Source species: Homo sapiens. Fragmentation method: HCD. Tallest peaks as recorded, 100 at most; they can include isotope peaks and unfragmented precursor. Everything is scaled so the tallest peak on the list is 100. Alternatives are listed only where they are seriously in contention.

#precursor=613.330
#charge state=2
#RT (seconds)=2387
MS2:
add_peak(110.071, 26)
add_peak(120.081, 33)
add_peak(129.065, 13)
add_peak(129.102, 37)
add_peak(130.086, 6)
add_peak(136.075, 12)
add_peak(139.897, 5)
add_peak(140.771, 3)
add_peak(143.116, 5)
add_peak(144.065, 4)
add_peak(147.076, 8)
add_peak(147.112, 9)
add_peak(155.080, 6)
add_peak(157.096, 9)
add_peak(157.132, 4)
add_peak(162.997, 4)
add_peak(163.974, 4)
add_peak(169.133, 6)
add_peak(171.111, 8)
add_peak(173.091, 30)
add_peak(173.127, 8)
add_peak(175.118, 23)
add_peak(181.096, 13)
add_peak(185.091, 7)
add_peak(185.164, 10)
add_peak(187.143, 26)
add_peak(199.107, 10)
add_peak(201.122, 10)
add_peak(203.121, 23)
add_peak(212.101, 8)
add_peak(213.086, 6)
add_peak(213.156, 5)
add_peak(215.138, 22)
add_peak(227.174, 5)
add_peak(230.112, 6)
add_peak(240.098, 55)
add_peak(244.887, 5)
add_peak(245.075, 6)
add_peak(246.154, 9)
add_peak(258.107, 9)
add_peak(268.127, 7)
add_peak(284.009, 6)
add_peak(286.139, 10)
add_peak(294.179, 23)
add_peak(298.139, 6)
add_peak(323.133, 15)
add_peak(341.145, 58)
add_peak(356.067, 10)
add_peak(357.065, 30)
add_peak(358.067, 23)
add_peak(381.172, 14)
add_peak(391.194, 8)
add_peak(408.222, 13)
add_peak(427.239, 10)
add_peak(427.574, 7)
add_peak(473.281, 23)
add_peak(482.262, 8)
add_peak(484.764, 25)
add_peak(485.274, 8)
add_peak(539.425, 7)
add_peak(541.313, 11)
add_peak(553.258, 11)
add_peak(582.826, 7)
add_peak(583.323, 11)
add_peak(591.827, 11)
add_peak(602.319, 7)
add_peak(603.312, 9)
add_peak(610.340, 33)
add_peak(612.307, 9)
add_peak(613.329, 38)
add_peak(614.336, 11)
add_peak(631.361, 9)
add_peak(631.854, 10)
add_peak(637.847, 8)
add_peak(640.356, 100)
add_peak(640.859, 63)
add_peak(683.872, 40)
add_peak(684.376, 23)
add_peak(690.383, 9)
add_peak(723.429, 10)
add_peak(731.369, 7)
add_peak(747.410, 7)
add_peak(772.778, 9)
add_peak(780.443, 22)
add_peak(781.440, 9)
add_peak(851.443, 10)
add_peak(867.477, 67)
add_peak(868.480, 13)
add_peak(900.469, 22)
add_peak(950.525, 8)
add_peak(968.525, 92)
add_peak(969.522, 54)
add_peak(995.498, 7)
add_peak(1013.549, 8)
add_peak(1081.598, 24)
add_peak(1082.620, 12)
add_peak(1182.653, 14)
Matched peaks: 175.118 = y1, 246.154 = y2, 473.281 = y4, 610.340 = y5, 723.429 = y6, 780.443 = y7, 867.477 = y8, 968.525 = y9, 484.764 = y9++, 1081.598 = y10, 541.313 = y10++, 950.525 = y9-H2O, 613.329 = parent++, 110.071 = imm H, 781.440 = y7 M+1, 868.480 = y8 M+1, 969.522 = y9 M+1
First choice: [Carbamyl]-TITSGLHNIAR (prob. 90%)
PTMs: carbamylation on the N-terminus
Chemical formula: C51H88N18O17
Calculated monoisotopic mass: 1224.6575 Da
Source protein: Protein transport protein Sec31A (SEC31A, O94979)
Position in protein: 1165-1175
Species: Homo sapiens
Observed mass: 1224.645 Da